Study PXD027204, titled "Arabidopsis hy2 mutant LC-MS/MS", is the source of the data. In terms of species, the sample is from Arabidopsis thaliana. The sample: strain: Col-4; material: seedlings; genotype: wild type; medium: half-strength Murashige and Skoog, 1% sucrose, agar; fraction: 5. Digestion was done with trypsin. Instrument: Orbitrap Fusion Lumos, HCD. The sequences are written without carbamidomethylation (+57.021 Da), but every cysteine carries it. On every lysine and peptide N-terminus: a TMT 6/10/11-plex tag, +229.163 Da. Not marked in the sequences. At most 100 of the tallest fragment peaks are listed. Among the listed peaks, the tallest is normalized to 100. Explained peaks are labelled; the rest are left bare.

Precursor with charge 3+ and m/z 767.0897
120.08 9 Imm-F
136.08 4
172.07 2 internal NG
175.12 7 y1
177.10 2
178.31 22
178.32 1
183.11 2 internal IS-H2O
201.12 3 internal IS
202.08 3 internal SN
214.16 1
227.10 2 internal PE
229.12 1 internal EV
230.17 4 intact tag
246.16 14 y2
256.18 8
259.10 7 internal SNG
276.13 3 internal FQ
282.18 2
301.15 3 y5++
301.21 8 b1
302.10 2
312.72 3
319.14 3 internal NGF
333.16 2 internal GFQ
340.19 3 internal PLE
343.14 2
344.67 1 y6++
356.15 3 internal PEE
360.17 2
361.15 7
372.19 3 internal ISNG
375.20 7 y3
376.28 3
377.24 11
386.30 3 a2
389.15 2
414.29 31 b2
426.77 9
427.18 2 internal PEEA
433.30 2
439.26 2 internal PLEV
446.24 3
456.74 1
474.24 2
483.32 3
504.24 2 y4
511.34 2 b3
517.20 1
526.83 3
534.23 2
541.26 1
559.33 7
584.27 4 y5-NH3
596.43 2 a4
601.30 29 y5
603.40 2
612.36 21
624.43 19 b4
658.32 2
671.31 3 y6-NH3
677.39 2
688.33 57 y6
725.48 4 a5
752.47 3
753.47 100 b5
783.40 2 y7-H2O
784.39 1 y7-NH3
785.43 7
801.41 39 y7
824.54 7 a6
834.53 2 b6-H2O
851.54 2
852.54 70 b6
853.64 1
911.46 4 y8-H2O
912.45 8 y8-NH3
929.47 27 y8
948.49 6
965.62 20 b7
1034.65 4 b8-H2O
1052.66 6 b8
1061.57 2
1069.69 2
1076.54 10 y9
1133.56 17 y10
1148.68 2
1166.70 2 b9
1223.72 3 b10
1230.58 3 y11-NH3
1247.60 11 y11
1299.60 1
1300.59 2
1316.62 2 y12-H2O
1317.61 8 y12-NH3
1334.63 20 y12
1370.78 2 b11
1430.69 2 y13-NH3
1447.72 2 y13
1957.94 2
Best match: ALPLEVISNGFQISPEEAR
Certainty: 99%
Could also be: none found
Modifications: only the fixed ones; Molecular formula: C100[13C]4H168N25[15N]O32; Error: +2.2 ppm; Explained intensity: 79%; Backbone bonds with an ion: 18 of 18; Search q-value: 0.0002; Order not shown by the fragments: none